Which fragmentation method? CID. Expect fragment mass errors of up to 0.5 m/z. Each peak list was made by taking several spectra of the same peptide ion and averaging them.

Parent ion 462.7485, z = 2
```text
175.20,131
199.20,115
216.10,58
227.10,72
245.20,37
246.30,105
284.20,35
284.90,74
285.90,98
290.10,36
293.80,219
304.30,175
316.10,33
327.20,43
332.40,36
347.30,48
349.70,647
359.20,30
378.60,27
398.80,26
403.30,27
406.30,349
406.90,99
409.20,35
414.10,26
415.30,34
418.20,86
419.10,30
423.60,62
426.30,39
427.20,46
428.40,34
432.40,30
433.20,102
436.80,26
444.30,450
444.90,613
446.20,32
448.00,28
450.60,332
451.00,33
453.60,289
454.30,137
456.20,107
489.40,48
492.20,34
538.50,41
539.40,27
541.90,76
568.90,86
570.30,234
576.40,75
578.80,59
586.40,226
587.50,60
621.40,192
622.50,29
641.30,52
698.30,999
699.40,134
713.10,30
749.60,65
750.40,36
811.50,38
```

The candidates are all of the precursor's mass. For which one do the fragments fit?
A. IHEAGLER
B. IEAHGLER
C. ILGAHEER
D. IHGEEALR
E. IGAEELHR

Candidate C.

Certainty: almost certain, 99%
Assignments: 698.30 y6, 349.70 y6++, 406.30 y7++, 453.60 p-H2O++, 570.30 y4, 621.40 b6, 304.30 y2, 699.40 y6 M+1, 175.20 y1, 199.20 a2, 433.20 y3, 285.90 y4++, 641.30 y5, 811.50 y7, 284.20 b3, 415.30 y3-H2O, 622.50 b6 M+1